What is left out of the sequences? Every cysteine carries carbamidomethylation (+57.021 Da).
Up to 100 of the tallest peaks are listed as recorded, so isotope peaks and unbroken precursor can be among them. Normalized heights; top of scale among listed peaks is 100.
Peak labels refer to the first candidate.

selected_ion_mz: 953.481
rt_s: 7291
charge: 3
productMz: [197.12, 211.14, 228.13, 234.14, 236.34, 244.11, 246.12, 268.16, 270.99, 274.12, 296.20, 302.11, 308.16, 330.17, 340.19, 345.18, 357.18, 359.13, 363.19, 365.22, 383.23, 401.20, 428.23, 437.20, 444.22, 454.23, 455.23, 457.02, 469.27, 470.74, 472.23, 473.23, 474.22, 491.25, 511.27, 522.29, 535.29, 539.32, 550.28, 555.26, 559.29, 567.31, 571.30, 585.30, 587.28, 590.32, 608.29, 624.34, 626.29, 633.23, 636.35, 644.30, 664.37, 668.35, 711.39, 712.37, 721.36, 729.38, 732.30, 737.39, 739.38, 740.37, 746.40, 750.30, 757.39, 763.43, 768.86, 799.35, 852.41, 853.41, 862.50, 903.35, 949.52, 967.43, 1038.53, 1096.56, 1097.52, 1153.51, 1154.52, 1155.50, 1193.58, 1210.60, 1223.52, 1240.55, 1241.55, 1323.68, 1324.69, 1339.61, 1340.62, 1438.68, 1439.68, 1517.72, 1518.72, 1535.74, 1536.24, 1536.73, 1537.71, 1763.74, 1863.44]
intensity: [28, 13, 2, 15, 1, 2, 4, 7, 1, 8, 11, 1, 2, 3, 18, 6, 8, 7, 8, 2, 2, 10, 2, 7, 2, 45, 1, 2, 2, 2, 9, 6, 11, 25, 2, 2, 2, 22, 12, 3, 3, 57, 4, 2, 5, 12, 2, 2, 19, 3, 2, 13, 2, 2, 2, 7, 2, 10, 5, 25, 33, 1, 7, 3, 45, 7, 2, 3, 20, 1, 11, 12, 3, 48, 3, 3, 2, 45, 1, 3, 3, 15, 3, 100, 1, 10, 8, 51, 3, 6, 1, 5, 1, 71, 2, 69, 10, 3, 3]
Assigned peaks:
234.14 y2
363.19 y3
491.25 y4
246.12 y4^2
590.32 y5
737.39 y6
852.41 y7
967.43 y8
1153.51 y9
1240.55 y10
1339.61 y11
1438.68 y12
1535.74 y13
401.20 b4
587.28 b5
644.30 b6
757.39 b7
1096.56 b10
1210.60 b11
1323.68 b12
345.18 y3-18
474.22 y4-17
1223.52 y10-17
1517.72 y13-18
268.16 b3-18
626.29 b6-18
739.38 b7-18
949.52 b9-18
1193.58 b11-17
559.29 a5
211.14 IP internal
228.13 NL internal
244.11 WG internal
274.12 SW internal
296.20 PVV internal
302.11 DW internal
330.17 TLD internal
340.19 PLE internal
359.13 DWG internal
454.23 PLEN internal
567.31 PLENL internal
664.37 PLENLP internal
455.23 PLEN internal+i
740.37 b7-18+i
853.41 y7+i
1154.52 y9+i
1241.55 y10+i
1324.69 b12+i
1340.62 y11+i
1439.68 y12+i
1518.72 y13-18+i
Candidate: ATLDWGIPLENLPVVSWDDFVQESK
Assignment confidence: 0.99
Molecular formula: C132H196N30O41
Calculated mass: 2857.4174 Da
Source protein: Acyl-CoA desaturase (SMACR_01733, A0A8S9A0Z2)
Position in protein: 339-363
Organism: Sordaria macrospora
Observed mass: 2857.421 Da
Order not shown by the fragments: A1-D4, P8-E10, S24-K25

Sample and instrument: The origin of the sample is Sordaria macrospora. Sample conditions: strain: R19027 (wild type); genotype: wild type; genome: PRJNA391581; material: mycelium; time: 7 days; medium: BMM liquid medium; method: trypsin digestion, pH 8. Digest: trypsin.